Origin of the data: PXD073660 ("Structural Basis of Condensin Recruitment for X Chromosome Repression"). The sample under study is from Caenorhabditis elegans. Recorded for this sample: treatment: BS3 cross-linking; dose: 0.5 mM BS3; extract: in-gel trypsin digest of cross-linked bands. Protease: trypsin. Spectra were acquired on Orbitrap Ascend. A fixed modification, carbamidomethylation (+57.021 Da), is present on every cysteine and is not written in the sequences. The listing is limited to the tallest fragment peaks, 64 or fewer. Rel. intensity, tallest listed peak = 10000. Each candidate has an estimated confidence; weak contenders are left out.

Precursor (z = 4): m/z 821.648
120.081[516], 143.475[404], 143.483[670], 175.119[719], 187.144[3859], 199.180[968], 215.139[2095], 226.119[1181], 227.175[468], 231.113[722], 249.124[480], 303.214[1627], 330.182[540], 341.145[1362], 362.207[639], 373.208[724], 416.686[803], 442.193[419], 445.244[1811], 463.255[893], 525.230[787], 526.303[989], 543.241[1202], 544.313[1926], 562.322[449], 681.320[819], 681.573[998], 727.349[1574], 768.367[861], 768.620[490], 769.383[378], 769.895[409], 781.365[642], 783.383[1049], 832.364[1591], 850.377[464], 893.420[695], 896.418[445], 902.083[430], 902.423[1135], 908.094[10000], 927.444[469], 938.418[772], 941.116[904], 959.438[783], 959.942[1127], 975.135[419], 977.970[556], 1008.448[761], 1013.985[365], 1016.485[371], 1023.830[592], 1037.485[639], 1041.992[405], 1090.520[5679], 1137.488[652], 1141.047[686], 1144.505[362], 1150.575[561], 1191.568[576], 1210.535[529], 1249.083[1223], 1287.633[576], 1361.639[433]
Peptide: no confident match